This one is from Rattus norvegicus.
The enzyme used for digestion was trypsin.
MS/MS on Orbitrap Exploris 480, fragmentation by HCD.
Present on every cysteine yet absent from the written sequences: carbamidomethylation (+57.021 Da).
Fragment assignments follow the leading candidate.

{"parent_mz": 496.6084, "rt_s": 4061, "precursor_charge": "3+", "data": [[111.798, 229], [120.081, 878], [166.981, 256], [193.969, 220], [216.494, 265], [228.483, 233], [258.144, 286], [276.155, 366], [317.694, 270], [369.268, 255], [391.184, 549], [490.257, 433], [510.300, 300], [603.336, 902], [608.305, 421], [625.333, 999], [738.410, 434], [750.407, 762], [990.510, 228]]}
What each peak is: 276.155 y2 +EK, 391.184 y3 +D, 490.257 y4 +V, 603.336 y5 +L, 750.407 y6 +F, 625.333 b6, 738.410 b7 +I, 258.144 y2-H2O, 608.305 b6-NH3, 120.081 immonium F
Proposed peptides:
1) DLKPGNIFLVDEK: 99%
Matched intensity: 73% | Bond coverage: 6 of 12 | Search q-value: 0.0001 | Protein: Interferon-induced, double-stranded RNA-activated protein kinase (Eif2ak2, Q63184) | Taxon: Rattus norvegicus | Neutral mass: 1486.803 Da